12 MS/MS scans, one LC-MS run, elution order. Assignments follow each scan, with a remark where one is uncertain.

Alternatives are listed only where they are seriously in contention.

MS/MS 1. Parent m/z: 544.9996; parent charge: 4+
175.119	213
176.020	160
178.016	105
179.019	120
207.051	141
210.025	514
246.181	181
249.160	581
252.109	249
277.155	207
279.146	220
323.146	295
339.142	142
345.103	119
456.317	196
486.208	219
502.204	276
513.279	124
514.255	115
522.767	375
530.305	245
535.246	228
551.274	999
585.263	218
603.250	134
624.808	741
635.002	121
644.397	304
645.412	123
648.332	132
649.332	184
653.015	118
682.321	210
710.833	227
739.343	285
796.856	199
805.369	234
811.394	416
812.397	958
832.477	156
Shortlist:
  ANHYVN[+0.9840]GGDFGNREDQINR [0.98]
Ion assignments:
175.119 → y1
323.146 → b3
345.103 → internal N[+0.9840]GGD
486.208 → b4
513.279 → y4-NH3
522.767 → y8^2
530.305 → y4
551.274 → y9^2
624.808 → y10^2
682.321 → y11^2
710.833 → y12^2
739.343 → y13^2
796.856 → y14^2

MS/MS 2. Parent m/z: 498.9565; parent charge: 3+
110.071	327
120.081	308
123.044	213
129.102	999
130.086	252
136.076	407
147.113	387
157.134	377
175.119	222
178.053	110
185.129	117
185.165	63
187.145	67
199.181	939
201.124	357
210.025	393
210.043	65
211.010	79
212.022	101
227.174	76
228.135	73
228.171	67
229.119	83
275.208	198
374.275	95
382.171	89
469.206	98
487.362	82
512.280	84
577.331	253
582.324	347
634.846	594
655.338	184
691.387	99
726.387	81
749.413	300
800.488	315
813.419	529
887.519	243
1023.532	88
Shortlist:
  IIDLH[+15.9949]SPSEIVKK [0.75]
  another sequence or form [0.25]
Ion assignments:
110.071 → H immonium
129.102 → y1-H2O
130.086 → y1-NH3
147.113 → y1
199.181 → a2
201.124 → internal ID-CO
227.174 → b2
228.171 → internal VK
229.119 → internal ID
275.208 → y2
374.275 → y3
382.171 → internal DLH[+15.9949]
469.206 → internal DLH[+15.9949]S
487.362 → y4
512.280 → y9-NH3^2
577.331 → y10^2
634.846 → y11^2
691.387 → y12^2
800.488 → y7
887.519 → y8

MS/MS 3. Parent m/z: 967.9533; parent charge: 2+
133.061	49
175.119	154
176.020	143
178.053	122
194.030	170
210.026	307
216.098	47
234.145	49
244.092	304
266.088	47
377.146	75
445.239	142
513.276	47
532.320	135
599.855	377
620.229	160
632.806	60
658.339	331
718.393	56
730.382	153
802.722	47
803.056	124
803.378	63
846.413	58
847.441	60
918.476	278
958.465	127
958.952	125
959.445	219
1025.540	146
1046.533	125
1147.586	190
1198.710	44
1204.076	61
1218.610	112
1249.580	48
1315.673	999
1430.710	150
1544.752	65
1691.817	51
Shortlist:
  N[+0.9840]QFNDPATQAEWTQKR [0.85]
  NQ[+0.9840]FNDPATQAEWTQKR [0.15]
The peaks do not settle the modification site.
Ion assignments, assuming the first:
175.119 → y1
216.098 → a2
244.092 → b2
377.146 → internal FND
532.320 → y4
620.229 → b5
658.339 → y11^2
718.393 → y5
846.413 → y14^2
847.441 → y6
918.476 → y7
958.952 → precursor-H2O^2
959.445 → precursor-NH3^2
1046.533 → y8
1147.586 → y9
1218.610 → y10
1315.673 → y11
1430.710 → y12
1544.752 → y13
1691.817 → y14

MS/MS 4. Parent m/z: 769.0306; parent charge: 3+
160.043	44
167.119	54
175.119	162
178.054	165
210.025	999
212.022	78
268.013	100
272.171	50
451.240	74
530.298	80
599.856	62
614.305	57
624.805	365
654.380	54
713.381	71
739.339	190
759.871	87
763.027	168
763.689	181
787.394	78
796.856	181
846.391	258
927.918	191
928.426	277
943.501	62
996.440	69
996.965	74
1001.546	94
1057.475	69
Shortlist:
  KANHYVN[+0.9840]GGDFGNREDQINR [0.90]
Ion assignments:
175.119 → y1
451.240 → b4
530.298 → y4
614.305 → b5
624.805 → y10^2
713.381 → b6
739.339 → y13^2
763.027 → precursor-H2O^3
796.856 → y14^2
846.391 → y15^2
927.918 → y16^2
928.426 → y16^2+i
996.440 → y17^2
1057.475 → b10

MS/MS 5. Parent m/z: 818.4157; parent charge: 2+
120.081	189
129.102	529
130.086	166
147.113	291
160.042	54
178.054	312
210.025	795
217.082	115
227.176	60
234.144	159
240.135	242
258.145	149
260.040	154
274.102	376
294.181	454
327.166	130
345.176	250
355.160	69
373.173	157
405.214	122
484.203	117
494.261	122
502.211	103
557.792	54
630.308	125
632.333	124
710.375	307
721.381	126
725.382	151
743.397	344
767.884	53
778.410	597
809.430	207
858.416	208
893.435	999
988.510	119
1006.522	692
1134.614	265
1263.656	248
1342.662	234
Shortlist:
  TDGVEKLN[+0.9840]GGGLAEFK [0.99]
Ion assignments:
120.081 → F immonium
129.102 → y1-H2O
130.086 → y1-NH3
147.113 → y1
217.082 → b2
240.135 → internal EK-H2O
258.145 → internal EK
274.102 → b3
294.181 → y2
345.176 → a4
355.160 → b4-H2O
373.173 → b4
405.214 → y3-H2O
484.203 → b5-H2O
494.261 → y4
502.211 → b5
630.308 → b6
632.333 → y12^2
710.375 → y14^2
721.381 → y7
725.382 → b7-H2O
743.397 → b7
767.884 → y15^2
778.410 → y8
858.416 → b8
893.435 → y9
988.510 → y10-H2O
1006.522 → y10
1134.614 → y11
1263.656 → y12
1342.662 → b14

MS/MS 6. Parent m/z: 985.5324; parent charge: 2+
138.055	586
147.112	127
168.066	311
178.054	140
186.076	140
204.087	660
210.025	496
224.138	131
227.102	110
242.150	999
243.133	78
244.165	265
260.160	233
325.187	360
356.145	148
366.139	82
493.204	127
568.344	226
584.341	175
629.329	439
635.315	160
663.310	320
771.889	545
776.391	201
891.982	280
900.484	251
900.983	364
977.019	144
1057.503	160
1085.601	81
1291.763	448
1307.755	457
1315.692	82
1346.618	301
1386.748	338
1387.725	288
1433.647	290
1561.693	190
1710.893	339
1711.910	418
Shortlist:
  VAPEEHPVLLTEAPLNP[+15.9949]K [0.35]
  another sequence or form [0.65]
Ion assignments:
147.112 → y1
242.150 → y2-H2O
243.133 → y2-NH3
260.160 → y2
325.187 → internal PLN
356.145 → internal PEE
493.204 → internal PEEH
584.341 → y5
635.315 → a6
663.310 → b6
900.484 → y16^2
900.983 → y16^2+i
977.019 → precursor-NH3^2
1085.601 → b10
1307.755 → y12
1315.692 → b12
1710.893 → b16
1711.910 → b16+i

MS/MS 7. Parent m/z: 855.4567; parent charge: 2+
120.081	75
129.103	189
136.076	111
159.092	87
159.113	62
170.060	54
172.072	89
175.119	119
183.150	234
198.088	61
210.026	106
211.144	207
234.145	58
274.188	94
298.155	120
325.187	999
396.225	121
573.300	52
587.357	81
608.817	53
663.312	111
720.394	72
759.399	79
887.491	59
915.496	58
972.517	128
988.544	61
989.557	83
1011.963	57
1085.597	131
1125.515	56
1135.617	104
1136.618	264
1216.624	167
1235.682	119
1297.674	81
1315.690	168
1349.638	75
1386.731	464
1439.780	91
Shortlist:
  GNVGFVFTKGDLAEVR at M+1 [0.90]
Ion assignments:
120.081 → F immonium
172.072 → b2
175.119 → y1
274.188 → y2
587.357 → y5
759.399 → y7
887.491 → y8
988.544 → y9
1135.617 → y10
1136.618 → y10+i

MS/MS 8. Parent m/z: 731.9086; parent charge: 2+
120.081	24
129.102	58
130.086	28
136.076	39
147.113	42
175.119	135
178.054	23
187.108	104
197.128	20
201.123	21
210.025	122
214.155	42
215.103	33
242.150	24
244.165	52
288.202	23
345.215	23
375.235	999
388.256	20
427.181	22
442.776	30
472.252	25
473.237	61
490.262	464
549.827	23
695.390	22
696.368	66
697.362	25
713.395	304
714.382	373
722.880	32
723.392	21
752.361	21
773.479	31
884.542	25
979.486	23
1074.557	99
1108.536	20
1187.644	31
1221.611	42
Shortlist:
  GRVFEVSLADLQK at M+1 [0.35]
  another sequence or form [0.65]
Ion assignments:
120.081 → F immonium
129.102 → y1-H2O
130.086 → y1-NH3
147.113 → y1
388.256 → y3
722.880 → precursor-NH3^2
1074.557 → b10
1187.644 → b11

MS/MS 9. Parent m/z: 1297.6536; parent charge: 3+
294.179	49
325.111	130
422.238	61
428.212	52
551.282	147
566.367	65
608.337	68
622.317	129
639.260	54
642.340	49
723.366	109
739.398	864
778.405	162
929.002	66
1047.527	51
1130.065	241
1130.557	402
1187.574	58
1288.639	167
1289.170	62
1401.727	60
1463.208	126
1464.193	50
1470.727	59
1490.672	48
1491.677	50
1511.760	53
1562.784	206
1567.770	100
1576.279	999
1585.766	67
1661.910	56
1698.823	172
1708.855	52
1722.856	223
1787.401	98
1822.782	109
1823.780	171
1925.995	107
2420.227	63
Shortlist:
  LLELHGDGGGKSVEAVVSSEGAVIDRPEGYEPPVQEAV at M+1 [0.90]
Ion assignments:
294.179 → internal PPV
422.238 → internal PPVQ
428.212 → y4-H2O
551.282 → internal PPVQE
622.317 → internal PPVQEA
642.340 → y6
723.366 → b15-H2O^2
739.398 → y7
778.405 → b7
1401.727 → b28^2
1470.727 → y13
1511.760 → b30^2
1567.770 → y14-H2O
1576.279 → b31^2
1585.766 → y14
1661.910 → b17
1698.823 → y15
1722.856 → b34^2
1925.995 → y18
2420.227 → b25

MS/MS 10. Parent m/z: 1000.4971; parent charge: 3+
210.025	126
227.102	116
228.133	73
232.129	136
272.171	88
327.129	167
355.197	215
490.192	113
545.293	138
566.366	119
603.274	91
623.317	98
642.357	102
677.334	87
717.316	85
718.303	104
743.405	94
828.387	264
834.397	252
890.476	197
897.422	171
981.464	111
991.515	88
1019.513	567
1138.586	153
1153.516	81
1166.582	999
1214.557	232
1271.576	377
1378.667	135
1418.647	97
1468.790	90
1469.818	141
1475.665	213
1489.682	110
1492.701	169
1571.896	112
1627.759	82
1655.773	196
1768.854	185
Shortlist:
  KVIISAPSADAPMFVC[+57.0215]GVNLDAYSPDMK at M+3 [0.30]
  HM[+15.9949]RPGISTAAPVEFPC[+57.0215]TKIDC[+57.0215]FRHR [0.10]
  another sequence or form [0.60]
Another sequence also explains some of the peaks.
Ion assignments, assuming the first:
1153.516 → y10

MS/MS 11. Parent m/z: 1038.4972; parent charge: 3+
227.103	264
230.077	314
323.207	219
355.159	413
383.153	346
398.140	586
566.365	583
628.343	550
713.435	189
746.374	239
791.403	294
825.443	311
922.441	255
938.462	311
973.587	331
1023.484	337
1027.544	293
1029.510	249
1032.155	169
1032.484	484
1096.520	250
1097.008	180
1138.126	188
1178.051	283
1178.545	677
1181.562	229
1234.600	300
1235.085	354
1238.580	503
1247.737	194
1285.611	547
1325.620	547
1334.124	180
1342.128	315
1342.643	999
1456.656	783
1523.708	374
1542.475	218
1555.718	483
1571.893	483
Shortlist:
  C[+57.0215]D[-18.0106]VDIRKDLYANIVMSGGTTMYPGIADR [0.10]
  C[+57.0215]DVD[-18.0106]IRKDLYANIVMSGGTTMYPGIADR [0.10]
  C[+57.0215]DVDIRKD[-18.0106]LYANIVMSGGTTMYPGIADR [0.10]
  another sequence or form [0.70]
The peaks do not settle the modification site.
Ion assignments, assuming the first:
628.343 → y6
791.403 → y7
922.441 → y8
938.462 → b16^2
1023.484 → y9
1032.484 → precursor-H2O^3
1096.520 → b20^2
1181.562 → y11
1238.580 → y12
1325.620 → y13
1456.656 → y14
1555.718 → y15

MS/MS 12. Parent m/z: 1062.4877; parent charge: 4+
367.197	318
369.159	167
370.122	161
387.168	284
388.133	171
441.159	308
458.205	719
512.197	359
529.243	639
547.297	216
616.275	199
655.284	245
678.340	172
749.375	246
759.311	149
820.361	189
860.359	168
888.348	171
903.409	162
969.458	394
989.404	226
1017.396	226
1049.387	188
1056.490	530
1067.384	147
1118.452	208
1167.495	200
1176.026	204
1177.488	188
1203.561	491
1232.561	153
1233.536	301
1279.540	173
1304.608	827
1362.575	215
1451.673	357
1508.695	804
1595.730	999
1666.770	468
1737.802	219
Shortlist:
  EVDDAYDQMVIDDKNQIDTAALIEM[+15.9949]LTGKGEEEEEEAA at M+3 [0.60]
  another sequence or form [0.40]
Ion assignments:
441.159 → b4-H2O
512.197 → b5-H2O
1049.387 → b9-H2O
1067.384 → b9
1167.495 → b21-NH3^2
1176.026 → b21^2
1177.488 → y11
1232.561 → b22^2
1279.540 → b11

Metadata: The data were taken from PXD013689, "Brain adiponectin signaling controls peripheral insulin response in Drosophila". The biological material was derived from Drosophila melanogaster. Co-immunoprecipitation mass spectrometry was used to find endogenous interactors of the Drosophila adiponectin receptor (AdipoR). Myc-tagged AdipoR was pulled down with anti-Myc beads from larvae that express it ubiquitously. Wild-type larvae and larvae expressing an unrelated Myc-tagged seven-pass membrane protein (Smo-myc) served as negative controls, and co-expression with human adiponectin served as a positive control, each in triplicate. Anti-Myc µMACS immunoprecipitation from whole larval lysate, SDS elution, trypsin digestion, nanoLC-MS/MS on EASY-nLC 1000 with Q Exactive Plus; Mascot/Proline identification, spectral-count quantification with an edgeR negative-binomial test. Conditions of this sample: material: whole larvae lysate; extract: anti-Myc immunoprecipitation. Peptides were produced with trypsin as the protease.